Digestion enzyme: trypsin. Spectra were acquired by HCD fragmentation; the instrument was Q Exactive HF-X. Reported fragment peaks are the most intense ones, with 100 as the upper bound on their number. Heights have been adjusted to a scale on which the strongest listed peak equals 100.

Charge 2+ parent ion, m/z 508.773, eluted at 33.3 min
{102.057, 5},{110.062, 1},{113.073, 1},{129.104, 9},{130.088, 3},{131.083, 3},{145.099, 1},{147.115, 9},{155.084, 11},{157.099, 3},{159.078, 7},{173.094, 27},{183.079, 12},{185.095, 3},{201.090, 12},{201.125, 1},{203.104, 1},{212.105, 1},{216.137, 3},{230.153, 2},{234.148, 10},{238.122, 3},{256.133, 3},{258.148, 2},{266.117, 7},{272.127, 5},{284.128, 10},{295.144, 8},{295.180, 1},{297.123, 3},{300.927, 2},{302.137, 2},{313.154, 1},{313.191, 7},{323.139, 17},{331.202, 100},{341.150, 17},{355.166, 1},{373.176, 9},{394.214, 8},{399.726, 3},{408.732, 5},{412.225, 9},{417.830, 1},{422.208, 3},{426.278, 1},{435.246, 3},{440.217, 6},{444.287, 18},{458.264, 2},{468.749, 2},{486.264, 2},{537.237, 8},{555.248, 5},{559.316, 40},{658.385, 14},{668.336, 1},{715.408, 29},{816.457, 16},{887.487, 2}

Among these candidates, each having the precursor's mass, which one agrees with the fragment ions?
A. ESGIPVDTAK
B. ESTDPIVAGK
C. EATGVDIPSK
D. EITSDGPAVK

C: EATGVDIPSK. b and y ions that find a matching peak: 2 for A, 2 for B, 12 for C and 2 for D.

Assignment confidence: 99%
What each peak is: 147.12: y1 | 234.15: y2 | 331.20: y3 | 444.29: y4 | 559.32: y5 | 658.39: y6 | 715.41: y7 | 816.46: y8 | 408.73: y8++ | 887.49: y9 | 201.09: b2 | 302.14: b3 | 129.10: y1-H2O | 130.09: y1-NH3 | 216.14: y2-H2O | 313.19: y3-H2O | 426.28: y4-H2O | 399.73: y8-H2O++ | 435.25: y9-H2O++ | 183.08: b2-H2O | 284.13: b3-H2O | 341.15: b4-H2O | 440.22: b5-H2O | 555.25: b6-H2O | 668.34: b7-H2O | 102.06: a1 | 173.09: a2 | 131.08: TG-CO internal | 157.10: GV internal | 159.08: TG internal | 185.10: PS internal | 258.15: TGV internal | 272.13: GVD internal | 373.18: TGVD internal